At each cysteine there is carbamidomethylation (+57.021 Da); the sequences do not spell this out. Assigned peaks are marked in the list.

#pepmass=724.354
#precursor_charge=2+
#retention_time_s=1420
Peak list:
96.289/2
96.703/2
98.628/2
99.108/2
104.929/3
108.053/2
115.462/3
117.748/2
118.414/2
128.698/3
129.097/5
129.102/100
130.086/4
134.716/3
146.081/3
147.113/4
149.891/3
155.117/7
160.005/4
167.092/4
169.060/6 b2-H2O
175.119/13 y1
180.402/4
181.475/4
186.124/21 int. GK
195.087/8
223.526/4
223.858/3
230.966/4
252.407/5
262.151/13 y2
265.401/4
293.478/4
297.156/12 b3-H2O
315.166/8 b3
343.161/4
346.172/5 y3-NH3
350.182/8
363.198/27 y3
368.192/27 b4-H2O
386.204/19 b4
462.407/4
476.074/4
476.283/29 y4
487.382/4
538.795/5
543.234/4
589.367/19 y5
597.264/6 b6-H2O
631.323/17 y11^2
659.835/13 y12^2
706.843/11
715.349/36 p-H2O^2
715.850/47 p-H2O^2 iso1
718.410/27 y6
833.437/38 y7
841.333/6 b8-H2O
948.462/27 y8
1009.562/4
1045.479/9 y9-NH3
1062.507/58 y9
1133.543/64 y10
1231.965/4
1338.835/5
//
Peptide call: EGKANDDEILTSR
Certainty: high, 99%
Formula: C58H98N18O25
Monoisotopic mass: 1446.6951 Da
Explained intensity: 68%
Backbone bonds with an ion: 12 of 12
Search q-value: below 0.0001
Protein match: Polyribonucleotide nucleotidyltransferase (pnp, A0A2G9IGZ6)
Location: 81-93
Species: Prevotella intermedia

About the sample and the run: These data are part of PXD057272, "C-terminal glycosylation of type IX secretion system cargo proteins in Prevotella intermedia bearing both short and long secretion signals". Sample organism: Prevotella intermedia ATCC 25611 = DSM 20706. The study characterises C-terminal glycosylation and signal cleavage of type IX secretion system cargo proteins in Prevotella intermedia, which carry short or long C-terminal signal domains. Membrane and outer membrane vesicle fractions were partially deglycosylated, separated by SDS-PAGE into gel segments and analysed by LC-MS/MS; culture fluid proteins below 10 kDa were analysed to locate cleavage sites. Recorded for this sample: strain: ATCC 25611; medium: brain-heart infusion and tryptic soy broth with hemin, vitamin K and cysteine; time: 24 h growth. For digestion, trypsin was used. Instrument of acquisition: Orbitrap Fusion Lumos.